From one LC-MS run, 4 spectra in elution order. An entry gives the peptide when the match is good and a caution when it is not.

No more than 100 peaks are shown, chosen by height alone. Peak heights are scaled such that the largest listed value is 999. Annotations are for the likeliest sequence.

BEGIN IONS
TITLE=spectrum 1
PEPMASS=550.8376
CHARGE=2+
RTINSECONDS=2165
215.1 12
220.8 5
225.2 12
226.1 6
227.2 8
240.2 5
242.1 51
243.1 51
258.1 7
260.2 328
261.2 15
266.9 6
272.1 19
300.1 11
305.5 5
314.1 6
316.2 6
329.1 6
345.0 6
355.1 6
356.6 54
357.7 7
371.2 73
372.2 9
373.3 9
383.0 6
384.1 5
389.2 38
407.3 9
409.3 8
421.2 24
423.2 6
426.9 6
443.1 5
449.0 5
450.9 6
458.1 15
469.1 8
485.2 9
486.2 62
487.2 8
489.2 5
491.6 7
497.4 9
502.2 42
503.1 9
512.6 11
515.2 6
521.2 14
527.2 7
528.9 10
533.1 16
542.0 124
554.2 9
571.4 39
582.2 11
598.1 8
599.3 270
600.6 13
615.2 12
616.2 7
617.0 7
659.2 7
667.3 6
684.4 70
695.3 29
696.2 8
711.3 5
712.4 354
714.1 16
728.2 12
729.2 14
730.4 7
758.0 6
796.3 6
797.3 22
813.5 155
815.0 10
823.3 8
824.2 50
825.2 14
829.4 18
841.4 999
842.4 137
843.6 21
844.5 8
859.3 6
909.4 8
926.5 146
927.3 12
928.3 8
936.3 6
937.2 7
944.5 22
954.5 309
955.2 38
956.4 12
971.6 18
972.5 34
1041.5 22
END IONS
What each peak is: 260.2 y2+ +LK, 972.5 y8+, 371.2 b3+ +QEI, 571.4 b5+ +IS, 841.4 b7+ +R[Deamidated]I, 421.2 b7++, 954.5 b8+ +L, 242.1 y2-H2O+, 243.1 y2-NH3+, 599.3 y5-H2O+, 813.5 a7+, 926.5 a8+, 542.0 parent-H2O++, 372.2 b3+ 13C, 842.4 b7+ 13C
Possible identities:
- QEIISR[Deamidated]ILK [tentative]
- Q[Deamidated]EIISRILK [doubtful]
- EIEKVILTR [doubtful]
Neutral mass: 1099.661 Da

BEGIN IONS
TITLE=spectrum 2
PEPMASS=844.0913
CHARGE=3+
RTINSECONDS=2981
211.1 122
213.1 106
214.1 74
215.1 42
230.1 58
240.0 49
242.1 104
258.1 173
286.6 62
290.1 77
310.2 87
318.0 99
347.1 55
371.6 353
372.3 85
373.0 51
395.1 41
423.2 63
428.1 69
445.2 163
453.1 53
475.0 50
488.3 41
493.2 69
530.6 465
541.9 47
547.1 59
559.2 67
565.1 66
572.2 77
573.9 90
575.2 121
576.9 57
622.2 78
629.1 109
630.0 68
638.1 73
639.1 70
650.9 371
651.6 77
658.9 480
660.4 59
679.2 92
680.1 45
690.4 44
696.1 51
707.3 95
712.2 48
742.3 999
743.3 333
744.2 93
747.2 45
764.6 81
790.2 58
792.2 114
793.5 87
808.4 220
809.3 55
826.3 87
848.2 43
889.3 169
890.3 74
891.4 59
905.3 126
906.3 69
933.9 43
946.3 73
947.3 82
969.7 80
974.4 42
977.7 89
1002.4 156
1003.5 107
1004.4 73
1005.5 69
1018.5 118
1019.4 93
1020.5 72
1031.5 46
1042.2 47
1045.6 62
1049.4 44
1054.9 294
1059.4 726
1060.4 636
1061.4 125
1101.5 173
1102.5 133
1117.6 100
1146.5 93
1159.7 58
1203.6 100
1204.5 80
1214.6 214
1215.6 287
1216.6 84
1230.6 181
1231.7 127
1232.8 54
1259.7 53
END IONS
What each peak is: 290.1 y2+ +DR, 347.1 y3+ +G, 572.2 y5+ +PQ, 742.3 y7+ +P[Oxidation]G, 371.6 y7++, 889.3 y8+ +F, 445.2 y8++, 946.3 y9+ +G, 1059.4 y10+ +P[Oxidation], 530.6 y10++, 1146.5 y11+ +S, 573.9 y11++, 1203.6 y12+ +G, 658.9 y13++ +P[Oxidation], 808.4 y16++ +EGL, 969.7 y20++, 1054.9 y22++ +P[Oxidation]G, 1159.7 y24++ +PL, 213.1 b2+ +IV, 310.2 b3+ +P, 423.2 b4+ +L, 690.4 b7+ +P[Oxidation]GP, 1101.5 b12+, 1214.6 b13+ +L, 743.3 y7+ 13C, 890.3 y8+ 13C, 1102.5 b12+ 13C, 1204.5 y12+ 13C
Possible identities:
- IVPLP[Oxidation]GPPGAEGLP[Oxidation]GSP[Oxidation]GFP[Oxidation]GPQGDR [doubtful]
- IVPLP[Oxidation]GPP[Oxidation]GAEGLPGSP[Oxidation]GFP[Oxidation]GPQGDR [doubtful]
- IVPLPGPP[Oxidation]GAEGLP[Oxidation]GSP[Oxidation]GFP[Oxidation]GPQGDR [doubtful]
The peaks do not settle the modification site.
Neutral mass: 2529.252 Da

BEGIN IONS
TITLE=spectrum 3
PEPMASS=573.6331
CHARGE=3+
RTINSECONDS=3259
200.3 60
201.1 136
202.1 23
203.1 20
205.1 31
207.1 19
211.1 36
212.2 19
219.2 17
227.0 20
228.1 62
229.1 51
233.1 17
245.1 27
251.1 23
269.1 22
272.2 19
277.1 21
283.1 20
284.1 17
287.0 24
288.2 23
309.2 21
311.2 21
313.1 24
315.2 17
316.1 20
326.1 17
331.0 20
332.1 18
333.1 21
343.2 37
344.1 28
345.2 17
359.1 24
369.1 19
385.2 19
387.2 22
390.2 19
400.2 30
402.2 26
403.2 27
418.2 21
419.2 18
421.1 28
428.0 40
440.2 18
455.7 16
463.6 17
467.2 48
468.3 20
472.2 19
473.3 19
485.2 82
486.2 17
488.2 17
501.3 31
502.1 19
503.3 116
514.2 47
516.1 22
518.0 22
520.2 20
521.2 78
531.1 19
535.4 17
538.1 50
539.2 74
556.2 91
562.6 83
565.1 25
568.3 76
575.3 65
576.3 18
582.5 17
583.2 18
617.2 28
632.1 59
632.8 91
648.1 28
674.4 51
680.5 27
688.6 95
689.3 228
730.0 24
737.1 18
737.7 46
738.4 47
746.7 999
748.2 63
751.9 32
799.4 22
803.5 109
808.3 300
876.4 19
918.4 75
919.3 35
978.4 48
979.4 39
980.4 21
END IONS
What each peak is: 402.2 y3+ +LNR, 617.2 y5+ +TN, 978.4 y8+ +PTY, 632.8 y10++ +ER, 689.3 y11++ +I, 746.7 y12++ +D, 228.1 b2+ +NL, 343.2 b3+ +D
Possible identities:
- NLDIERPTYTNLNR [fairly confident]
Precursor error: +1.6 ppm | Neutral mass: 1717.877 Da

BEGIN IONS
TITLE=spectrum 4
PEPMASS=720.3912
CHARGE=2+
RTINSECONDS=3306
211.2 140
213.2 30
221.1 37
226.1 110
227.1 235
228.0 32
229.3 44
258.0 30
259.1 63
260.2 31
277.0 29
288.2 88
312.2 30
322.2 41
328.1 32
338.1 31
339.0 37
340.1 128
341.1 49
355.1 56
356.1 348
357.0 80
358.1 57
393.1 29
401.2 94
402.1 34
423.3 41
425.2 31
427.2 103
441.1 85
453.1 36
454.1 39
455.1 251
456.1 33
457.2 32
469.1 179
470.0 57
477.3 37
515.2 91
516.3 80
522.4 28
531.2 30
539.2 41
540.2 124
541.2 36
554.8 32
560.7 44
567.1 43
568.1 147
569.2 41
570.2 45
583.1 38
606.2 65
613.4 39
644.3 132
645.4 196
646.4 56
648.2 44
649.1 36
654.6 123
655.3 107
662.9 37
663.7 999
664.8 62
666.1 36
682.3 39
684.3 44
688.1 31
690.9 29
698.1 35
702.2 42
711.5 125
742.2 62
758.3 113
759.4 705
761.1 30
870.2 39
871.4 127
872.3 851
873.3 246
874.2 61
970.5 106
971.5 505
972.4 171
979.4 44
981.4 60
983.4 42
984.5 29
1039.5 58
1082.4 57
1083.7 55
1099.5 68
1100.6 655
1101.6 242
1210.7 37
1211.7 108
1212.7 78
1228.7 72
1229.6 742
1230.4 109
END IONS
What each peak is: none made
Possible identities: none found
Neutral mass: 1438.768 Da

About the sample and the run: This one is from Homo sapiens. The proteins underwent trypsin digestion. The measurements were made on Orbitrap Fusion Lumos. Fragment masses are of low resolution, good to about 0.5 m/z.